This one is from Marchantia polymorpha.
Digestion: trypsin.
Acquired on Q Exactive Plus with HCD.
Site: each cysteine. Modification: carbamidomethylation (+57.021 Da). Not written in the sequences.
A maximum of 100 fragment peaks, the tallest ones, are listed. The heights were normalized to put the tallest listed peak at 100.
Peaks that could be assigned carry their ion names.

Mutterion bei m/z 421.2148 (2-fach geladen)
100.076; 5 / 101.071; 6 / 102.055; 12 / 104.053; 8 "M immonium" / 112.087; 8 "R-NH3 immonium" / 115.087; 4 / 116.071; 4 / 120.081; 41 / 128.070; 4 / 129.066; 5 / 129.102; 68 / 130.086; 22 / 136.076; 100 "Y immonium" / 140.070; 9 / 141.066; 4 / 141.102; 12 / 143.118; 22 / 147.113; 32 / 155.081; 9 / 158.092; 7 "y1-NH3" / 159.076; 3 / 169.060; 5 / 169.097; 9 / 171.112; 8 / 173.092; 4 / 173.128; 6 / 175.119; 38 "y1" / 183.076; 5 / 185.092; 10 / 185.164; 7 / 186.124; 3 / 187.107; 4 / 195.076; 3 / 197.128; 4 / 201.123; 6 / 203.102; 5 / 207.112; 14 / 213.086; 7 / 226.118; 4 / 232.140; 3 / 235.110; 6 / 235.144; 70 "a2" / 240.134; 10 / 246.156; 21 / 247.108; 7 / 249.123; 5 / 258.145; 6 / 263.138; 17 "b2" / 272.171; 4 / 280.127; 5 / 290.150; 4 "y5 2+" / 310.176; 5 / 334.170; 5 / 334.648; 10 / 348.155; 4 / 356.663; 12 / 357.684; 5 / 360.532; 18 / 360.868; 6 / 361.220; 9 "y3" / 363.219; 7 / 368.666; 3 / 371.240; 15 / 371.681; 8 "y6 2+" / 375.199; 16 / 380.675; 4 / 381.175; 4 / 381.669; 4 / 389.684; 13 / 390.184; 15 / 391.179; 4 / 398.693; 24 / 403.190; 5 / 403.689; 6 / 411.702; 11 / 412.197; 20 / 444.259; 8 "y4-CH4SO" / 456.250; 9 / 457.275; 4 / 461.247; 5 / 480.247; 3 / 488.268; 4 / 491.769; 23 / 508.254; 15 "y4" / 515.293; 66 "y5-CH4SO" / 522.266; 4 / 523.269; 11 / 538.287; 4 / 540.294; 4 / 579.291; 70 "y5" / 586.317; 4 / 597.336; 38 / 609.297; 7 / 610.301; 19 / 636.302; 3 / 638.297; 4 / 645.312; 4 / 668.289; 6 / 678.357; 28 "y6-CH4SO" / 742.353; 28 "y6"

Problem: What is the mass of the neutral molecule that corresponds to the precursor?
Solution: 840.415 Da, obtained as 2 × (m/z − 1.00728).

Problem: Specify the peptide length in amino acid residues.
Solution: 7 residues.

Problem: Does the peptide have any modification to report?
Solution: Reportable modification: yes; oxidation on M4.

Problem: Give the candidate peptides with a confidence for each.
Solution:
* VYAM(+15.99)SVR | confident

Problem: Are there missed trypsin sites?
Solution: Zero missed sites.

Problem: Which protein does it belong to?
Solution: Uncharacterized protein (AXG93_374s1170, A0A176WHS5), residues 156 to 162.